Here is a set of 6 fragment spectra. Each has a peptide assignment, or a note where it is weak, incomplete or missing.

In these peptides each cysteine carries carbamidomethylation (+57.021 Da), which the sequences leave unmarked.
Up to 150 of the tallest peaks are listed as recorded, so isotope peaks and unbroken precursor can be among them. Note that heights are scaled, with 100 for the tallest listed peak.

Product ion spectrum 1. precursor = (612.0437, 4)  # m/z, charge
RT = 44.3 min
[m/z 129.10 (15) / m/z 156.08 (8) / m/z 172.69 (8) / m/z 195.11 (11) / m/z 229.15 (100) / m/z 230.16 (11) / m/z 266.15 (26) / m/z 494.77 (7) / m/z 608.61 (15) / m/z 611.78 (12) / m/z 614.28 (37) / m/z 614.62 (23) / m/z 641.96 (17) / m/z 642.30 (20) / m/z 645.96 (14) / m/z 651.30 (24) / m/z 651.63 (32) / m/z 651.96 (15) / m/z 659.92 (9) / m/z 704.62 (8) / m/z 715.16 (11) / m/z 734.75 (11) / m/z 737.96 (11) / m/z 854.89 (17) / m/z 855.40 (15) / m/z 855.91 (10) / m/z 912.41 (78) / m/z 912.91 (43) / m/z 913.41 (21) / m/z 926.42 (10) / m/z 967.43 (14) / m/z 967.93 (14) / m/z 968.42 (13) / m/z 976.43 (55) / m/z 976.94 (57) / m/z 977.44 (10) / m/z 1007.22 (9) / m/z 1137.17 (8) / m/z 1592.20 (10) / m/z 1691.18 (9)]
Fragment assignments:
mz,ion
195.11,PP internal
229.15,y2
230.16,y2 isotope
266.15,PPA internal
608.61,b15 3+
651.30,b16 3+
651.63,b16 3+ isotope
651.96,b16 3+ 2nd isotope
854.89,b14 2+
855.40,b14 2+ isotope
912.41,b15 2+
912.91,b15 2+ isotope
913.41,b15 2+ 2nd isotope
967.43,b16-H2O 2+
967.93,b16-H2O 2+ isotope
968.42,b16-H2O 2+ 2nd isotope
976.43,b16 2+
976.94,b16 2+ isotope
977.44,b16 2+ 2nd isotope
Best hit: DYRHTNHETRTEPADQPPAPL, 60%

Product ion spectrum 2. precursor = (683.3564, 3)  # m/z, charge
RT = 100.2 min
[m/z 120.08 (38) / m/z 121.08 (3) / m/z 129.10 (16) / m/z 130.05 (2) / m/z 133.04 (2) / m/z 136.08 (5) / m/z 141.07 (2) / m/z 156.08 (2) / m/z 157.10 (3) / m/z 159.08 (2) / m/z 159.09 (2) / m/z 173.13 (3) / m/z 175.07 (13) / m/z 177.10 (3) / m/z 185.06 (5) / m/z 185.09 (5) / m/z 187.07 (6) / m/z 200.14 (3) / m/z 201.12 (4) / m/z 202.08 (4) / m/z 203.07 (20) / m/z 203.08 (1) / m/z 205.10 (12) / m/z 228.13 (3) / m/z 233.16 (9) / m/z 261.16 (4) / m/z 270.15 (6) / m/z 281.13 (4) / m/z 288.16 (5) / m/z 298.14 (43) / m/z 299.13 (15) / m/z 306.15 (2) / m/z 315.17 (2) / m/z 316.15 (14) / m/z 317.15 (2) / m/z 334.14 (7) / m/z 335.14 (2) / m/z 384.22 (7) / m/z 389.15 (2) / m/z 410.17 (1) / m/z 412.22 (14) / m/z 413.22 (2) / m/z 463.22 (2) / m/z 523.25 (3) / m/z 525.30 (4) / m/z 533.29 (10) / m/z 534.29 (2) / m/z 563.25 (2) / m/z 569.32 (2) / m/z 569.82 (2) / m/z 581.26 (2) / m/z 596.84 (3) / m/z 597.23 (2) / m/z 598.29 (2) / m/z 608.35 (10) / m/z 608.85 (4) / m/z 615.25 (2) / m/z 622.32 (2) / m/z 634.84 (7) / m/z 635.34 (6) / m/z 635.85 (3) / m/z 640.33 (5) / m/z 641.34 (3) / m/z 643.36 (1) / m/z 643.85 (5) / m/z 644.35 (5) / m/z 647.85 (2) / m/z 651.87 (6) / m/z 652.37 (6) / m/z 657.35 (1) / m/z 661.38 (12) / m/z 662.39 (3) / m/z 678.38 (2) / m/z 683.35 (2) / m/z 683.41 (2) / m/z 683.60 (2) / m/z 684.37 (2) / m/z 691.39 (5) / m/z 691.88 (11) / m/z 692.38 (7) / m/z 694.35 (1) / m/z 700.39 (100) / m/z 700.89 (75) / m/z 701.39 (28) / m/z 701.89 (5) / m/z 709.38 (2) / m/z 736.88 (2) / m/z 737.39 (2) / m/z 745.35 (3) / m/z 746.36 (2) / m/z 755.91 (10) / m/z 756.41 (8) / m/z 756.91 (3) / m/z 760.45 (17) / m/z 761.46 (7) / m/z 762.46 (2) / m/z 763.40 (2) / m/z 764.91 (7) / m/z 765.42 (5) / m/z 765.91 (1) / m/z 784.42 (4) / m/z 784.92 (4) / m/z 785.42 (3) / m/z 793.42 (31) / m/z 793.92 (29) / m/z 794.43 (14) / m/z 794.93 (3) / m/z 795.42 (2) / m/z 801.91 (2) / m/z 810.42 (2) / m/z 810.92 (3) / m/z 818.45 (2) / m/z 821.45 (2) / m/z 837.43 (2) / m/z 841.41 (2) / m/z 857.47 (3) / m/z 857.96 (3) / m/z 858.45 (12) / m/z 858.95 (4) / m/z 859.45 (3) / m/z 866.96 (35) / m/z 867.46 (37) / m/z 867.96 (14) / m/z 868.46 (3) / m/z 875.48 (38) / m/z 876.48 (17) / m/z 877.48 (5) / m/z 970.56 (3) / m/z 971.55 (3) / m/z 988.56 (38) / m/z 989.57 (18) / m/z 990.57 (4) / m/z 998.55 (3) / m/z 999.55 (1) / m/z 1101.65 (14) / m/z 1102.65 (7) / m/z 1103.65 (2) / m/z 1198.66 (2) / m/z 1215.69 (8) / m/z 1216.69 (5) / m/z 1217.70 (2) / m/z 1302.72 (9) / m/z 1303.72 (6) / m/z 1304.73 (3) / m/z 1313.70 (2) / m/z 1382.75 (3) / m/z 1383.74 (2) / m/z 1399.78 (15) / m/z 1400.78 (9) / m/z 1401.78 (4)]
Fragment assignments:
mz,ion
120.08,immonium F
121.08,immonium F isotope
157.10,PS-CO internal
159.08,GE-CO internal
173.13,SI-CO internal
175.07,a2
177.10,FG-CO internal
185.06,b2-H2O
185.09,PS internal
187.07,GE internal
200.14,NL-CO internal
201.12,SI internal
202.08,SN internal
203.07,b2
205.10,FG internal
228.13,NL internal
233.16,IF-CO internal
261.16,IF internal
281.13,PSN-H2O internal
288.16,a3
298.14,b3-H2O
299.13,PSN internal
315.17,SNL internal
316.15,b3
317.15,b3 isotope
334.14,FGE internal
335.14,FGE internal isotope
412.22,PSNL internal
413.22,PSNL internal isotope
463.22,b4
525.30,PSNLI internal
533.29,y4
534.29,y4 isotope
608.35,y10 2+
608.85,y10 2+ isotope
640.33,PSNLID internal
641.34,PSNLID internal isotope
651.87,y11 2+
652.37,y11 2+ isotope
661.38,y5
662.39,y5 isotope
691.39,y12-H2O 2+
691.88,y12-NH3 2+
692.38,y12-NH3 2+ isotope
700.39,y12 2+
700.89,y12 2+ isotope
701.39,y12 2+ 2nd isotope
701.89,y12 2+ 3rd isotope
755.91,y13-H2O 2+
756.41,y13-H2O 2+ isotope
756.91,y13-H2O 2+ 2nd isotope
760.45,y6
761.46,y6 isotope
762.46,y6 2nd isotope
764.91,y13 2+
765.42,y13 2+ isotope
784.42,y14-H2O 2+
784.92,y14-H2O 2+ isotope
785.42,y14-H2O 2+ 2nd isotope
793.42,y14 2+
793.92,y14 2+ isotope
794.43,y14 2+ 2nd isotope
794.93,y14 2+ 3rd isotope
857.47,y7-H2O
857.96,y15-H2O 2+
858.45,y7-NH3
859.45,y7-NH3 isotope
866.96,y15 2+
867.46,y15 2+ isotope
867.96,y15 2+ 2nd isotope
868.46,y15 2+ 3rd isotope
875.48,y7
876.48,y7 isotope
877.48,y7 2nd isotope
970.56,y8-H2O
971.55,y8-H2O isotope
988.56,y8
989.57,y8 isotope
990.57,y8 2nd isotope
1101.65,y9
1102.65,y9 isotope
1103.65,y9 2nd isotope
1198.66,y10-NH3
1215.69,y10
1216.69,y10 isotope
1217.70,y10 2nd isotope
1302.72,y11
1303.72,y11 isotope
1304.73,y11 2nd isotope
1382.75,y12-NH3
1383.74,y12-NH3 isotope
1399.78,y12
1400.78,y12 isotope
1401.78,y12 2nd isotope
Best hit: DSIFGEPSNLIDVKRNML, 99%
Chemical formula: C89H146N24O29S
Precursor error: +3.2 ppm
Protein: AT-rich interactive domain-containing protein 4A isoform X2 (LOC113504862, A0A7E5WQX1)
Position in protein: 1314-1331

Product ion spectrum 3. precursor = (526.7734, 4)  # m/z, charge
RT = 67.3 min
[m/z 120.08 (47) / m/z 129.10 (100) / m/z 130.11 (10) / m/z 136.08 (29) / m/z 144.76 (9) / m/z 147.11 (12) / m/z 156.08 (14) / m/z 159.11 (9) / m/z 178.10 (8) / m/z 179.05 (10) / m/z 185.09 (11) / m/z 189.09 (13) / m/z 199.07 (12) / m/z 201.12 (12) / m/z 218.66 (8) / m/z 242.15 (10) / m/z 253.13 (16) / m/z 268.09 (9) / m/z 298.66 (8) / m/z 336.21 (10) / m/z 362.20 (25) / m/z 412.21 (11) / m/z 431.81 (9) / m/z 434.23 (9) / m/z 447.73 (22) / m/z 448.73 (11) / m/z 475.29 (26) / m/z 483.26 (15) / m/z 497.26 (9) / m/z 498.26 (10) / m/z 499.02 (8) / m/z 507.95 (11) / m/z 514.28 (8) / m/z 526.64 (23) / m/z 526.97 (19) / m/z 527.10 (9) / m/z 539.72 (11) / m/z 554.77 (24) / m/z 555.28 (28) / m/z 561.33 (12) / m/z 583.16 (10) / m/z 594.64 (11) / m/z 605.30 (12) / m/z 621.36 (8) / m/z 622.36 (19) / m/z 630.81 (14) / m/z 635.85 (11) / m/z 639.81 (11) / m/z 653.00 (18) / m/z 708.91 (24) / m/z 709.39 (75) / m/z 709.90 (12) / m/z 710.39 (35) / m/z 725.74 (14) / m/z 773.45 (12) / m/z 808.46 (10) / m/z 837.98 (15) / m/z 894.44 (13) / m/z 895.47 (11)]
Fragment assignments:
mz,ion
120.08,immonium F
129.10,y1-H2O
130.11,y1-H2O isotope
147.11,y1
189.09,a2
199.07,b2-H2O
201.12,y2-NH3
362.20,y4
412.21,b9 2+
447.73,b10 2+
475.29,y5
497.26,b11 2+
554.77,b12 2+
555.28,b12 2+ isotope
605.30,b13 2+
622.36,y6
639.81,b14-H2O 2+
709.39,y7
710.39,y7 isotope
808.46,y8
894.44,b10
Best hit: DTAKHAAAGAVDTSVSFLGSAK, 99%
Chemical formula: C90H146N26O32
Precursor error: +2.3 ppm
Protein: Perilipin-4-like isoform X1 (LOC113502218, A0A7E5WFK9)
Position in protein: 880-901

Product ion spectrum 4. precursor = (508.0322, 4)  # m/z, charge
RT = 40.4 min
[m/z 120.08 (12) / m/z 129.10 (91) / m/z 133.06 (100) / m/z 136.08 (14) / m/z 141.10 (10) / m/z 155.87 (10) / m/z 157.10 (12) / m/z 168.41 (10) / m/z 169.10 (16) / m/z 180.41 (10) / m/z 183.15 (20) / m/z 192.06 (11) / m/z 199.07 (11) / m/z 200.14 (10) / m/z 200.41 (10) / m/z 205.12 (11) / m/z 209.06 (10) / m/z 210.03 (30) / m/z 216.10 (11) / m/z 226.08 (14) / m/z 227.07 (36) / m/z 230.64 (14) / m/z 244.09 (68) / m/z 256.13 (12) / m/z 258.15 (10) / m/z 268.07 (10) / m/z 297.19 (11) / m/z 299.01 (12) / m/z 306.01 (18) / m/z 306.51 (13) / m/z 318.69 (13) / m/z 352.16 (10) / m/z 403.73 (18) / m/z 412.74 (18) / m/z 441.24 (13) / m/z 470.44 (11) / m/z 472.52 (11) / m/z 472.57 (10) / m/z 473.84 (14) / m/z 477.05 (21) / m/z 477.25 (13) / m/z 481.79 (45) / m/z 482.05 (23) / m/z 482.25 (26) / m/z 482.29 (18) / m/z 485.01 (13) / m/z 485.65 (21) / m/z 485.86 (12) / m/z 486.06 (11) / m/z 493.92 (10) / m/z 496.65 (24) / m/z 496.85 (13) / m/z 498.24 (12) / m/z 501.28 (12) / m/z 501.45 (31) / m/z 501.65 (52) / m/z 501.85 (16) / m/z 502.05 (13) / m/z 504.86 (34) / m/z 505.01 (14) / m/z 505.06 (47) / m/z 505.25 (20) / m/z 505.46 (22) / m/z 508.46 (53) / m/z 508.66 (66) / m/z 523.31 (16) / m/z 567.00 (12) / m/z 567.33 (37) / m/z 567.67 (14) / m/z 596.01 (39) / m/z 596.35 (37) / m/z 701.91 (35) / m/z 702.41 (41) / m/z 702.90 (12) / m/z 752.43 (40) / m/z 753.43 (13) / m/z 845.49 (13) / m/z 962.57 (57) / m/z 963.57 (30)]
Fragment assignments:
mz,ion
120.08,immonium F
205.12,y2
216.10,a2
226.08,b2-H2O
227.07,b2-NH3
244.09,b2
256.13,SPA internal
297.19,PAK internal
441.24,PNKT internal
481.79,y9 2+
482.29,y9 2+ isotope
523.31,y10-H2O 2+
567.00,y16 3+
596.01,y17 3+
596.35,y17 3+ isotope
701.91,y13 2+
702.41,y13 2+ isotope
752.43,y7
753.43,y7 isotope
962.57,y9
963.57,y9 isotope
Best hit: DQSPAKPNKTPIGKKFSSV, 90%
Chemical formula: C90H149N25O28
Precursor error: -0.3 ppm
Protein: Rho guanine nucleotide exchange factor 7 isoform X2 (LOC113501504, A0A7E5WCM9)
Position in protein: 458-476

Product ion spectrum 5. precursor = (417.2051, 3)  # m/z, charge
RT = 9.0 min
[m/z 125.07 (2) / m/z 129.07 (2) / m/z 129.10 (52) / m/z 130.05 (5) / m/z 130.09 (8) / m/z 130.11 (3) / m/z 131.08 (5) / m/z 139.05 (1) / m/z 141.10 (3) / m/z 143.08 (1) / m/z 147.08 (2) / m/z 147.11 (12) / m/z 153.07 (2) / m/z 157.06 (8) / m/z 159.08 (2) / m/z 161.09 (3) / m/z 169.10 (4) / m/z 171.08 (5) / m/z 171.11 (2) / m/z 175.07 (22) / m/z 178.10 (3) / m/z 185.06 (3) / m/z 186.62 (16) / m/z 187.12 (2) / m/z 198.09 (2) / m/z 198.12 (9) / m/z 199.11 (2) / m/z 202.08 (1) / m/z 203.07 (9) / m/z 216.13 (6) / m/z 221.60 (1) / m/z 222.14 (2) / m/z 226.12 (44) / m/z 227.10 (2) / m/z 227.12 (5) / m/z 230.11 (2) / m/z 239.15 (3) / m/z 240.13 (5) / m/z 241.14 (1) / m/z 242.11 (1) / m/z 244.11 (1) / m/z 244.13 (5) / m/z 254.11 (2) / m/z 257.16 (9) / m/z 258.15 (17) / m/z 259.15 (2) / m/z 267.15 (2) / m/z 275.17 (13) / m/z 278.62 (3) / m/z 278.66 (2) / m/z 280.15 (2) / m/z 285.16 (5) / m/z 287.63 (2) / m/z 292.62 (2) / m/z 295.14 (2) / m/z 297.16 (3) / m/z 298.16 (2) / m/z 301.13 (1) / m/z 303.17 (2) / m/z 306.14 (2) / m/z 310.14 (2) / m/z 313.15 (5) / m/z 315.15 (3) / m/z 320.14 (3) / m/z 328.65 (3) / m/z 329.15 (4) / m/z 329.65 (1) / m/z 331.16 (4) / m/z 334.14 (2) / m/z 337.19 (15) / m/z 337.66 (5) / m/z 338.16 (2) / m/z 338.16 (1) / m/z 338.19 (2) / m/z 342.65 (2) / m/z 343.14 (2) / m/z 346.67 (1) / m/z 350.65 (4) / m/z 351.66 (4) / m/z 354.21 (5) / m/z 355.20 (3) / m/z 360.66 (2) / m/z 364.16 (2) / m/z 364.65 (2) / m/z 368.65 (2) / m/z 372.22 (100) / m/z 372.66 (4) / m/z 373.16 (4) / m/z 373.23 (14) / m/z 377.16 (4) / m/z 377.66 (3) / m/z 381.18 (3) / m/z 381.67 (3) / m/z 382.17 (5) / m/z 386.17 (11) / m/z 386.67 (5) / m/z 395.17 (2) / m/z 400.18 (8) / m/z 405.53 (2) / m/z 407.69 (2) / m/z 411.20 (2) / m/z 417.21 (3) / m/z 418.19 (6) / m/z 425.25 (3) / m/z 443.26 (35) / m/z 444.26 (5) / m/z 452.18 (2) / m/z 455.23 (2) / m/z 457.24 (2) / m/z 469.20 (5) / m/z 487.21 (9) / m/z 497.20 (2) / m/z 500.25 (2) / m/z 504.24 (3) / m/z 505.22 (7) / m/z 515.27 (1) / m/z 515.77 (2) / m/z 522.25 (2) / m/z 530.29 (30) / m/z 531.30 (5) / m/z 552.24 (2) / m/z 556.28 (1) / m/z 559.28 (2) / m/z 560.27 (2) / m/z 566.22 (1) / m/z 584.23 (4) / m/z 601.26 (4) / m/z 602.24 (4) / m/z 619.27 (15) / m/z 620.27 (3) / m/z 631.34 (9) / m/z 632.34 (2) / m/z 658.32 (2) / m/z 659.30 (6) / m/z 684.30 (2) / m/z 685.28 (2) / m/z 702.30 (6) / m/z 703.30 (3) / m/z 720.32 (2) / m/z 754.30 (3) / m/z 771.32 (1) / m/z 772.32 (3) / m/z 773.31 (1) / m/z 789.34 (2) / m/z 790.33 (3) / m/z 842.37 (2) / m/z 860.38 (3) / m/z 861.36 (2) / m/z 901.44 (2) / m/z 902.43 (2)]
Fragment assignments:
mz,ion
129.10,y1-H2O
130.09,y1-NH3
130.11,y1-H2O isotope
131.08,SA-CO internal
141.10,AP-CO internal
147.11,y1
159.08,SA internal
169.10,AP internal
175.07,a2
178.10,y3-NH3 2+
185.06,b2-H2O
186.62,y3 2+
187.12,y3 2+ isotope
198.12,PQ-CO internal
202.08,SN internal
203.07,b2
216.13,SK internal
222.14,y4 2+
226.12,PQ internal
227.12,PQ internal isotope
244.11,b5-H2O 2+
257.16,y2-H2O
258.15,y2-NH3
259.15,y2-NH3 isotope
275.17,y2
297.16,APQ internal
301.13,b6-H2O 2+
303.17,a3
310.14,b6 2+
313.15,b3-H2O
331.16,b3
351.66,b7-H2O 2+
354.21,y3-H2O
355.20,y3-NH3
360.66,b7 2+
372.22,y3
373.23,y3 isotope
395.17,b8-H2O 2+
400.18,b4-H2O
411.20,p-H2O 3+
417.21,p 3+
425.25,y4-H2O
443.26,y4
444.26,y4 isotope
487.21,b5-H2O
505.22,b5
515.27,y10-H2O 2+
515.77,y10-NH3 2+
530.29,y5
531.30,y5 isotope
559.28,y11-NH3 2+
601.26,b6-H2O
602.24,b6-NH3
619.27,b6
620.27,b6 isotope
631.34,y6
632.34,y6 isotope
702.30,b7-H2O
720.32,b7
789.34,b8-H2O
790.33,b8-NH3
860.38,b9-H2O
861.36,b9-NH3
901.44,y9-H2O
902.43,y9-NH3
Best hit: DSKSSNTSAPQK, 99%
Chemical formula: C49H84N16O22
Precursor error: -0.9 ppm
Protein: 40S ribosomal protein S6 (LOC113503306, A0A7E5WJQ8)
Position in protein: 242-253

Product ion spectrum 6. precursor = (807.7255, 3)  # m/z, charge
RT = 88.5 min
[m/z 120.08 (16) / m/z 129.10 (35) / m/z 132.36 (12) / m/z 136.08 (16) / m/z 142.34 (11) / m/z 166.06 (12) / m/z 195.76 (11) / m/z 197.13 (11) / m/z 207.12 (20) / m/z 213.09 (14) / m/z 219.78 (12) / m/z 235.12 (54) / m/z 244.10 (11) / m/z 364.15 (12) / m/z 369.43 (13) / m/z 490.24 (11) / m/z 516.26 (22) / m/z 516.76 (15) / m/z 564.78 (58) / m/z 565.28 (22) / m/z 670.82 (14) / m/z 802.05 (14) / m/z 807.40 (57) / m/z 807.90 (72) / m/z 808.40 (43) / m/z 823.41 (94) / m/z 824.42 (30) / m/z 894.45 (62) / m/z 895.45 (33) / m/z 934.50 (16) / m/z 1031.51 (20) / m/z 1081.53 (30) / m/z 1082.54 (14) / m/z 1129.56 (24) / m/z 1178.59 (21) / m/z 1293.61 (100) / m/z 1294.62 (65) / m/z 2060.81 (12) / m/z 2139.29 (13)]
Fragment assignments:
mz,ion
120.08,immonium F
136.08,immonium Y
207.12,PH-CO internal
213.09,PD internal
235.12,PH internal
516.26,y8 2+
516.76,y8 2+ isotope
564.78,y9 2+
565.28,y9 2+ isotope
670.82,y11 2+
802.05,p-NH3 3+
823.41,y6
824.42,y6 isotope
894.45,y7
895.45,y7 isotope
1031.51,y8
1081.53,b9
1082.54,b9 isotope
1178.59,b10
1293.61,b11
1294.62,b11 isotope
Best hit: DGYRYILAEPDPHAPFRQEF, 90%
Chemical formula: C112H157N29O32
Precursor error: -0.1 ppm
Protein: Set1/Ash2 histone methyltransferase complex subunit ASH2 isoform X1 (LOC113500636, A0A7E5W9X6)
Position in protein: 284-303

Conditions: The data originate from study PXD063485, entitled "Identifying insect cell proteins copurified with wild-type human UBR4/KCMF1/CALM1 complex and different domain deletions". Sample origin: Trichoplusia ni. Recorded for this sample: strain: High Five cells; material: purified recombinant human UBR4/KCMF1/CALM1 complex with copurified insect proteins; extract: HisTrap affinity and size-exclusion purification. Digestion enzyme: Asp-N. Recorded with HCD fragmentation (instrument: Orbitrap Exploris 480).